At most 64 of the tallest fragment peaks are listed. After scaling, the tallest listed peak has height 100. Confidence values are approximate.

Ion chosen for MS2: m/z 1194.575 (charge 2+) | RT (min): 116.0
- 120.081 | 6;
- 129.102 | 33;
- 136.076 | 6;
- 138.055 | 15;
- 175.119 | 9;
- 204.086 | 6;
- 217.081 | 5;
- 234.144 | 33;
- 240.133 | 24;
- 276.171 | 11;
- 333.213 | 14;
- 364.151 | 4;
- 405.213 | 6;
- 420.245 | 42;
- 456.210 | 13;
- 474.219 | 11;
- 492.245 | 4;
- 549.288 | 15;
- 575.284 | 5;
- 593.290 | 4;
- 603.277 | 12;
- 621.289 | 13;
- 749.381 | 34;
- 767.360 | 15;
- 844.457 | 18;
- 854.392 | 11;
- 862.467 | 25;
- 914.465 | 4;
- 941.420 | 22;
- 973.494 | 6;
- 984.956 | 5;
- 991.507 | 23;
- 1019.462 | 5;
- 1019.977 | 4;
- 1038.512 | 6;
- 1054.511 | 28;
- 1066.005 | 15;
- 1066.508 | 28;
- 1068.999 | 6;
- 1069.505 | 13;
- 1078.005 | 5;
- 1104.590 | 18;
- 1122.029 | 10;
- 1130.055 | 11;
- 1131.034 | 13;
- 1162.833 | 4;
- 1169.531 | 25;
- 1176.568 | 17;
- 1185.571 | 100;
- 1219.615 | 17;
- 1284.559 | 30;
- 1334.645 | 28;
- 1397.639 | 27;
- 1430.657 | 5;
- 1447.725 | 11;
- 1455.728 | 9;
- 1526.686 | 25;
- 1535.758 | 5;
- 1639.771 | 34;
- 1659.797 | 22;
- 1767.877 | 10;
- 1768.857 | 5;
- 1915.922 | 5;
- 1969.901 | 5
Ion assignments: precursor-H2O++ 1185.571, y4+ 420.245, b6+ 749.381, y15+ 1639.771, y2+ 234.144, y1-H2O+ 129.102, y12+ 1284.559, y10+ 1054.511, y19++ 13C 1066.508, b11+ 1334.645, y13+ 1397.639, y11+ 1169.531, y14+ 1526.686, b7+ 862.467, b2-H2O+ 240.133, b8+ 991.507, y9+ 941.420, b7-H2O+ 844.457, b9+ 1104.590, b10+ 1219.615, y5+ 549.288, y19++ 1066.005, y7+ 767.360, y3+ 333.213, b19-H2O++ 13C 1069.505, b5+ 621.289, b4-H2O+ 456.210, b5-H2O+ 603.277, y8+ 854.392, y20++ 1130.055, b4+ 474.219, b12+ 1447.725, FK internal 276.171, y16+ 1767.877, b8-H2O+ 973.494, imm(F) 120.081, b19-H2O++ 1068.999, EFK internal 405.213, SE internal 217.081, b19++ 1078.005, b18-H2O++ 1019.462, b17++ 984.956, SEF internal 364.151, KSEF internal 492.245, a5+ 593.290
Potential peptides:
#1 EKSEFKLEIDDLSSSMESVSK (99%)
Molecular formula: C101H166N24O40S
Explained intensity: 84%
Species: Homo sapiens

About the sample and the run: Biological source: Homo sapiens. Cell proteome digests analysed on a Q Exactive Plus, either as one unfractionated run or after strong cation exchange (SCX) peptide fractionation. Experimental condition: method: strong cation exchange fractionation; extract: strong cation exchange peptide fraction; fraction: SCX fraction 5. Proteolytic enzyme: trypsin. Tandem mass spectra were obtained by HCD.